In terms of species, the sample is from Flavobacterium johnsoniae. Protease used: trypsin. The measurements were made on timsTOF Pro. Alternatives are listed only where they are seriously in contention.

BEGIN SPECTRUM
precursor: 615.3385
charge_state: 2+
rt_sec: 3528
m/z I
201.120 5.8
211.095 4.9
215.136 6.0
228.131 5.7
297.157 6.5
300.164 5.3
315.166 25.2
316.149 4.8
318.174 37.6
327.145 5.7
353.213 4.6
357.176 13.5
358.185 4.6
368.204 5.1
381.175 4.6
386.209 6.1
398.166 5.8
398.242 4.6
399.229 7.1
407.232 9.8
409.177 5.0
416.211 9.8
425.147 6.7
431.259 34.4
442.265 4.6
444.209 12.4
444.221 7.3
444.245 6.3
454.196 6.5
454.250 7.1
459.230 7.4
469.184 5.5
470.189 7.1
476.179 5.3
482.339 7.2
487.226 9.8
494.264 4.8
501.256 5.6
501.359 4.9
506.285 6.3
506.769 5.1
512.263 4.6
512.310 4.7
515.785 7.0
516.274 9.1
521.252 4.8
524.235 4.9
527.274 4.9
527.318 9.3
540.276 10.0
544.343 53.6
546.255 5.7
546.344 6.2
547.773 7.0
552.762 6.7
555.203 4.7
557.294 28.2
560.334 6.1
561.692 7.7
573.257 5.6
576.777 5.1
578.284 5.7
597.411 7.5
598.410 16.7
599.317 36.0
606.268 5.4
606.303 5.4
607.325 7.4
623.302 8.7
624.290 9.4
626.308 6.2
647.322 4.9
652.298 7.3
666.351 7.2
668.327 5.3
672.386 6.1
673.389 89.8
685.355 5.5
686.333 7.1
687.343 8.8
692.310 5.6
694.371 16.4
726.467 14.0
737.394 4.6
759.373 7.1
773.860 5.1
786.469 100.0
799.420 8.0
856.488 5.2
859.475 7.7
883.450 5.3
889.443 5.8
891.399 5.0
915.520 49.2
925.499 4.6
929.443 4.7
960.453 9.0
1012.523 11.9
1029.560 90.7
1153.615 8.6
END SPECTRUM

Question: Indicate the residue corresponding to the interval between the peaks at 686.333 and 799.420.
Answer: Measured gap 113.087 versus residue mass 113.084: a match to leucine or isoleucine (L/I).

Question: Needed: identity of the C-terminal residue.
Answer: Residue: lysine (K).

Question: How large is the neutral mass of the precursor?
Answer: Computed: 1228.662 Da. Method: (m/z − 1.00728) × 2.

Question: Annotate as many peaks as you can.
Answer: 201.120 b2, 297.157 b3-18, 300.164 y3-18, 315.166 b3, 318.174 y3, 357.176 internal INE, 398.242 internal LING, 416.211 a4, 431.259 y4, 444.209 b4, 506.285 y9-18^2+, 506.769 y9-17^2+, 527.318 y5-17, 540.276 b5-17, 544.343 y5, 557.294 b5, 668.327 b6-18, 673.389 y6, 686.333 b6, 786.469 y7, 799.420 b7, 915.520 y8, 1012.523 y9-17, 1029.560 y9

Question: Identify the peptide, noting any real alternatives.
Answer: SINELELINGK
Posterior probability: 99%

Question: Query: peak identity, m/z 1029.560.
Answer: m/z 1029.560: y9, the last 9 residues (NELELINGK), charge 1+.